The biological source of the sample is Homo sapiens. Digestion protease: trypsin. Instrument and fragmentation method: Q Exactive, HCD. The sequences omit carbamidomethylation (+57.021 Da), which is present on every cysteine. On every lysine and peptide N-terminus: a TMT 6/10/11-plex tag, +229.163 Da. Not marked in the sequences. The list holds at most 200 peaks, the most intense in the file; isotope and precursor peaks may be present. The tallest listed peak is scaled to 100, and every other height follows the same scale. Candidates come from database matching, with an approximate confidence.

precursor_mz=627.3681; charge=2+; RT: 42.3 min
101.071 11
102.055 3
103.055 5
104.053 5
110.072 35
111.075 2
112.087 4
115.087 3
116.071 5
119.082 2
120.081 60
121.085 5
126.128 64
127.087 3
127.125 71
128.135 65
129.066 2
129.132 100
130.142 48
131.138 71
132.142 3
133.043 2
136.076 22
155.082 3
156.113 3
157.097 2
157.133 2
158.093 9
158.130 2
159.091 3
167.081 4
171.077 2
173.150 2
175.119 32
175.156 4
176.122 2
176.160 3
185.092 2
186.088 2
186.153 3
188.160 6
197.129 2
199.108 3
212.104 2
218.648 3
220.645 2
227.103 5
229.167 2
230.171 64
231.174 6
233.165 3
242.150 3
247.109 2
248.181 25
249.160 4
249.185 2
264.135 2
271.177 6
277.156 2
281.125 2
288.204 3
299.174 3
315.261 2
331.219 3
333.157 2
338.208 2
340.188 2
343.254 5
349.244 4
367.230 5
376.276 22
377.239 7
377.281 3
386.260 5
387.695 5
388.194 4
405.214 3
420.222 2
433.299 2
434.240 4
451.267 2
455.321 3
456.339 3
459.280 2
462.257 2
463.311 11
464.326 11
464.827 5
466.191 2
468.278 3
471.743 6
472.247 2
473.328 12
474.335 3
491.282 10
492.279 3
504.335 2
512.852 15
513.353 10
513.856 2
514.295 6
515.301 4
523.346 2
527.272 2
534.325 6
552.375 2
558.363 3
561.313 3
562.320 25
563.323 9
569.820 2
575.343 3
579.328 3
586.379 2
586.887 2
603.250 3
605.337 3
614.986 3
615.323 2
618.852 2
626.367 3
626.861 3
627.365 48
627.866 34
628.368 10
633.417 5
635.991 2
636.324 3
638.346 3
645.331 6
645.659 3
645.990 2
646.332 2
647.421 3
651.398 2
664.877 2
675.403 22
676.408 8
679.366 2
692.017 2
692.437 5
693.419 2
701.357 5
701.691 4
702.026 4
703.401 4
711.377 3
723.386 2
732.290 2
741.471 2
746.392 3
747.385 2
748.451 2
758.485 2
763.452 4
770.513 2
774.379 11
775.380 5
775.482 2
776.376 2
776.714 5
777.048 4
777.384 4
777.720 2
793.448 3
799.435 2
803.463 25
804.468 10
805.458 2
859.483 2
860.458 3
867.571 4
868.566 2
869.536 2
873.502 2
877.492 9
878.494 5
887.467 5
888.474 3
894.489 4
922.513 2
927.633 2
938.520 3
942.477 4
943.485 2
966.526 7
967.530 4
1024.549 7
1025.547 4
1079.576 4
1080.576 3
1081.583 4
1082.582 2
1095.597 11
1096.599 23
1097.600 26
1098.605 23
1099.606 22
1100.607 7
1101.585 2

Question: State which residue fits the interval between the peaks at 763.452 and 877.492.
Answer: The gap is 114.040, which matches asparagine (N), residue mass 114.043.

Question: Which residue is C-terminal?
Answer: Arginine, R.

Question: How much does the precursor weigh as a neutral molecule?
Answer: It comes to 1252.722 Da, via (m/z − 1.00728) × 2.

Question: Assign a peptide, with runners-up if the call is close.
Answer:
1. FNALQYLR - confident

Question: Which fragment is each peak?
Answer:
175.119	y1
288.204	y2
451.267	y3
579.328	y4
763.452	y6
877.492	y7
377.239	b1
491.282	b2
562.320	b3
675.403	b4
803.463	b5
966.526	b6
158.093	y1-NH3
271.177	y2-NH3
434.240	y3-NH3
561.313	y4-H2O
860.458	y7-NH3
349.244	a1
534.325	a3
618.852	prec-NH3++
627.365	prec++
299.174	internal-NAL
405.214	internal-LQY
101.071	immonium Q
112.087	immonium R-NH3
120.081	immonium F
136.076	immonium Y
230.171	intact tag
126.128	reporter
127.125	reporter
128.135	reporter
129.132	reporter
130.142	reporter
131.138	reporter
121.085	immonium F 13C
132.142	reporter 13C
176.122	y1 13C
231.174	intact tag 13C
563.323	b3 13C
627.866	prec++ 13C
628.368	prec++ 13C2
676.408	b4 13C
804.468	b5 13C
878.494	y7 13C
967.530	b6 13C

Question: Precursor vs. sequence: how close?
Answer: m/z calculated: 627.3638. Resulting error: +6.8 ppm.

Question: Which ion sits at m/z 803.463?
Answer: The ion at m/z 803.463 is b5, corresponding to the first 5 residues (FNALQ), charge 1+.

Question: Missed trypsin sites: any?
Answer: Missed cleavages: none.